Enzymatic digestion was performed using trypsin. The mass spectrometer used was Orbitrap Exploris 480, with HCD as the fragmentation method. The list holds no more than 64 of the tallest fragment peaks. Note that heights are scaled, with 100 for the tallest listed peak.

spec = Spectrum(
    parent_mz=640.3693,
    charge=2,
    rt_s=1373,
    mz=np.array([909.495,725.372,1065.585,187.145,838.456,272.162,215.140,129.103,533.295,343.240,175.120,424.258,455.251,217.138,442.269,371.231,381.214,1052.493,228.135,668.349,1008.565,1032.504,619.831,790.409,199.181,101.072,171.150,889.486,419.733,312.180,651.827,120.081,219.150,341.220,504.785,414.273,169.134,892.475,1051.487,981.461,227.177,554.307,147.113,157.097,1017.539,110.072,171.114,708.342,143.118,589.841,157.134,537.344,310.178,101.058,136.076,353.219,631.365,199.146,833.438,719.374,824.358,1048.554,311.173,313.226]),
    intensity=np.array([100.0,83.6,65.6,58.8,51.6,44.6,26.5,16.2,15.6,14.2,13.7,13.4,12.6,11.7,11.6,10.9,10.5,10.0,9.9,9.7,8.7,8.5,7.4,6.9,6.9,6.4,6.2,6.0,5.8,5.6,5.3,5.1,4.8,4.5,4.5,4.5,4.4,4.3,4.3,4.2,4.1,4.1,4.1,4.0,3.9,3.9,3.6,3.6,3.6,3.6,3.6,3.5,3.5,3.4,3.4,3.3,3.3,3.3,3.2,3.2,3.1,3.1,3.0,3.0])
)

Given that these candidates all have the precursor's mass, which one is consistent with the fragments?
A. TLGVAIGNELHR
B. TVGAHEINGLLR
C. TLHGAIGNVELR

A
Compare the matched b and y ions: 18 for A, 2 for B and 5 for C.

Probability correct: 90%
Assigned peaks: immonium H (110.072); internal GV-CO (129.103); internal LG-CO (143.118); internal GV (157.097); internal LG (171.114); y1 (175.120); a2 (187.145); b2 (215.140); internal GVA (228.135); b3 (272.162); y2 (312.180); internal LGVA (341.220); b4-H2O (353.219); b4 (371.231); a5 (414.273); y7(2+) (419.733); b5-H2O (424.258); b5 (442.269); y8(2+) (455.251); y9(2+) (504.785); y10(2+) (533.295); b6-H2O (537.344); y4 (554.307); y11(2+) (589.841); y5 (668.349); y6-NH3 (708.342); y6 (725.372); y7 (838.456); y8-NH3 (892.475); y8 (909.495); y9 (1008.565); y10-NH3 (1048.554); y10 (1065.585)